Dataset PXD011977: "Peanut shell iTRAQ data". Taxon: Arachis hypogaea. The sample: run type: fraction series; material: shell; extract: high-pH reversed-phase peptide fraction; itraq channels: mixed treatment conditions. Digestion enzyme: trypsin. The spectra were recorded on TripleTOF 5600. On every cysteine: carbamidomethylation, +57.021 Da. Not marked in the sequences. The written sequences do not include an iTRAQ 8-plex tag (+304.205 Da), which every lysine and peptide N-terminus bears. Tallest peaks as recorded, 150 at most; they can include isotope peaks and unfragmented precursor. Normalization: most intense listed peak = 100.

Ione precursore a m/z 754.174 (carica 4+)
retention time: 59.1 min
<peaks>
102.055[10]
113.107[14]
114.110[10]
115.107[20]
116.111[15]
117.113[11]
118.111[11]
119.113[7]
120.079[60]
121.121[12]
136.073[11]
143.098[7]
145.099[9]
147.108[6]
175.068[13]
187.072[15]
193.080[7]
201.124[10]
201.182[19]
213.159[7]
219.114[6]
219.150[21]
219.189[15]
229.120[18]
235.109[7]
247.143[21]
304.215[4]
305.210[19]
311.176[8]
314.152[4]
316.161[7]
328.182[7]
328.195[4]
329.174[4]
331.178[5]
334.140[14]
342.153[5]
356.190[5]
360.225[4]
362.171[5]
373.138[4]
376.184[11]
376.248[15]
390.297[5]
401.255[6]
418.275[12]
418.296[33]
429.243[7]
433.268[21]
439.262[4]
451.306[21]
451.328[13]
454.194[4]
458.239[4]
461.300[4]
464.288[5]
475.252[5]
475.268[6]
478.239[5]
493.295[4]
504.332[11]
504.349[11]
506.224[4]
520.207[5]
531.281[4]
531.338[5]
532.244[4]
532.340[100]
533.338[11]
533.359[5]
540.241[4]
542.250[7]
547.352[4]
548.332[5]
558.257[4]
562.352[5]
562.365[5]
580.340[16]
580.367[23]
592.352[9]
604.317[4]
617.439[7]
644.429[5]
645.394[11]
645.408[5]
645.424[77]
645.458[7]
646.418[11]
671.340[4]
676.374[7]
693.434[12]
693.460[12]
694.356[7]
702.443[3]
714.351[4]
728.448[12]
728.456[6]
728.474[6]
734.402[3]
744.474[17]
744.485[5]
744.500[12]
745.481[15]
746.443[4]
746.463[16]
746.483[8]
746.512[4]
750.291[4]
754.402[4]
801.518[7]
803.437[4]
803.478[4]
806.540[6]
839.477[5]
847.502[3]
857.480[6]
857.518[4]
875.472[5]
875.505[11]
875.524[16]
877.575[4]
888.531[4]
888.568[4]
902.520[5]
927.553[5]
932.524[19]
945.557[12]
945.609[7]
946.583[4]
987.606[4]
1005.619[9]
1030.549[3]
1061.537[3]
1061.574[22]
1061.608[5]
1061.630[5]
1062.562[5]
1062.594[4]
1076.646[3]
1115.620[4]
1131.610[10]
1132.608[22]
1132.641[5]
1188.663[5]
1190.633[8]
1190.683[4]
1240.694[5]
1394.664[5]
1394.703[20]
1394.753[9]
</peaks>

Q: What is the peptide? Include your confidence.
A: AGVLVGSGMGGLTVFSDGVQALIEK
Estimated probability: 0.99

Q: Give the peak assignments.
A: 580.367: y2 | 693.434: y3 | 806.540: y4 | 877.575: y5 | 1005.619: y6 | 376.248: b1 | 433.268: b2 | 532.340: b3 | 645.424: b4 | 744.485: b5 | 801.518: b6 | 888.531: b7 | 945.557: b8 | 1190.633: b11 | 562.352: y2-H2O | 987.606: y6-H2O | 932.524: y15-NH3 2+ | 927.553: b8-H2O | 1115.620: b10-H2O | 504.349: a3 | 356.190: internal GVQA | 102.055: Imm-E | 305.210: whole tag | 113.107: reporter ion | 114.110: reporter ion | 115.107: reporter ion | 116.111: reporter ion | 117.113: reporter ion | 118.111: reporter ion | 119.113: reporter ion | 121.121: reporter ion | 533.338: b3 M+1

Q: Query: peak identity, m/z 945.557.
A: m/z 945.557 = b8; the first 8 residues (AGVLVGSG), charge 1+.

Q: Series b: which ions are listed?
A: b1, b2, b3, b4, b5, b6, b7, b8 and b11.

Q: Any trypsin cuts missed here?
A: Count: 0.